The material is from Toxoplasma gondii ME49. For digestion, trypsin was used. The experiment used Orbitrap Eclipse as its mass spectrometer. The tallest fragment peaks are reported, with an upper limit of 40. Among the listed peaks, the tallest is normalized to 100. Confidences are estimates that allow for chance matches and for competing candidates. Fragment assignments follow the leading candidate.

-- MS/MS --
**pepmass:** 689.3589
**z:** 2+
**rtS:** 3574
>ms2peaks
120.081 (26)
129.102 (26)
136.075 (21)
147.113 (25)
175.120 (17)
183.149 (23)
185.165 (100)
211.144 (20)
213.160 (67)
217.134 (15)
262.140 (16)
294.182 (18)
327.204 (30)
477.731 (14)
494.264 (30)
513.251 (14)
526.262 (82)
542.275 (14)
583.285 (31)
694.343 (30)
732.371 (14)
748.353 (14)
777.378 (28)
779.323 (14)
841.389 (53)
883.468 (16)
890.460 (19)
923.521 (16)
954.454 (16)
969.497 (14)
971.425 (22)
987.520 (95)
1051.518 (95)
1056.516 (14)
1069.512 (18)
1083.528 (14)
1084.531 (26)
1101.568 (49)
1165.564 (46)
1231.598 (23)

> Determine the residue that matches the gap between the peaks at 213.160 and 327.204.
Taking the difference yields 114.044, in agreement with asparagine (N), residue mass 114.043.

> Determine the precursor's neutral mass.
(m/z − 1.00728) × 2 = 1376.703 Da.

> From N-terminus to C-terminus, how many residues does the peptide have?
Peptide length = 12 residues.

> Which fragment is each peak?
y1+ +K at 147.113, y2+ +D at 262.140, y6+ at 694.343, y7+ +M[+15.9949] at 841.389, y8+ +L at 954.454, y8++ at 477.731, y9+ +P at 1051.518, y9++ at 526.262, y10+ +N at 1165.564, y10++ at 583.285, b2+ +IV at 213.160, b3+ +N at 327.204, b11+ at 1231.598, y1-H2O+ at 129.102, y7-CH4SO+ at 777.378, y8-CH4SO+ at 890.460, y9-CH4SO+ at 987.520, y9-CH4SO++ at 494.264, y10-CH4SO+ at 1101.568, a2+ at 185.165, int PL-CO at 183.149, int PL at 211.144

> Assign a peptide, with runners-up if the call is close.
* IVNPLM[+15.9949]AM[+15.9949]TIDK (99%)

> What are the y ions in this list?
y1, y2, y6, y7, y8, y9 and y10.

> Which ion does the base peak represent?
Identity of m/z 185.165: a2+ - the first 2 residues (IV), charge 1+, minus CO.